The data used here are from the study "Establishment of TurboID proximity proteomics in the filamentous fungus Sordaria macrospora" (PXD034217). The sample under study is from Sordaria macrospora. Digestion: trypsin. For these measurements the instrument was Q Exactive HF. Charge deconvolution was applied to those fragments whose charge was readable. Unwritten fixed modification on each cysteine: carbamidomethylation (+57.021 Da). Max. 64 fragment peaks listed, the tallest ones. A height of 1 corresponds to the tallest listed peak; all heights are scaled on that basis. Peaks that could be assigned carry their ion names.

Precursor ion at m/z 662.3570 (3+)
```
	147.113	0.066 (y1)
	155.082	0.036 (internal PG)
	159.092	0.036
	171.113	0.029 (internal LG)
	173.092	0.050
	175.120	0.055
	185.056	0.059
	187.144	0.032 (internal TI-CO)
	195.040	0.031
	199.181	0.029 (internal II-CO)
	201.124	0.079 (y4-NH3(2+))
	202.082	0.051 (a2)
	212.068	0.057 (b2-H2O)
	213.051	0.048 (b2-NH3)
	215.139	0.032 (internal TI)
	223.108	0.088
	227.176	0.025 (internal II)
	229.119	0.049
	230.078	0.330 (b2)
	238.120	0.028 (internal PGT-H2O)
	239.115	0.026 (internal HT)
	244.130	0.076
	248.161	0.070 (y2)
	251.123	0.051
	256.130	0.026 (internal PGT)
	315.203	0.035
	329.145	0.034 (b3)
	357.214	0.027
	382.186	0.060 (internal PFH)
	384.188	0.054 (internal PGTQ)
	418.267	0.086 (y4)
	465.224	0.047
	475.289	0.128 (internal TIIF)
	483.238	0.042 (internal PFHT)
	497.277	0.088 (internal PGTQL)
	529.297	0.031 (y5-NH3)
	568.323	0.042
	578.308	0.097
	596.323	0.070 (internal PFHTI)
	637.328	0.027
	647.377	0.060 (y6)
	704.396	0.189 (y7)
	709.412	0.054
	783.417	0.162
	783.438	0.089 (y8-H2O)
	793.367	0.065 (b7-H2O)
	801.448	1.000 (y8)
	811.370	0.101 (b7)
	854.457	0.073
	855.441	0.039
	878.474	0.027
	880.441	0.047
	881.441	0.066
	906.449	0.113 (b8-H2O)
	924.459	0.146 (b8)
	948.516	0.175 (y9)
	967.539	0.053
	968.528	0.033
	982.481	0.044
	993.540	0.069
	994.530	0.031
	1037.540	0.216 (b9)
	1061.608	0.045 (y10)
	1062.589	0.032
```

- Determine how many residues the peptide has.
  Residue count: 18.

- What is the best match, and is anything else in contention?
  DNVPFHTIIFPGTQLGTK (very strong, 99%)

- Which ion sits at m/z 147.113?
  At m/z 147.113: y1, corresponding to the last residue (K), charge 1+.

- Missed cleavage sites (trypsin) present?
  Zero.

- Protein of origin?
  methionine--tRNA ligase (SMACR_05195, A0A8S8ZUZ7), residues 336 to 353.

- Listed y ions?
  y1, y2, y4, y6, y7, y8, y9 and y10.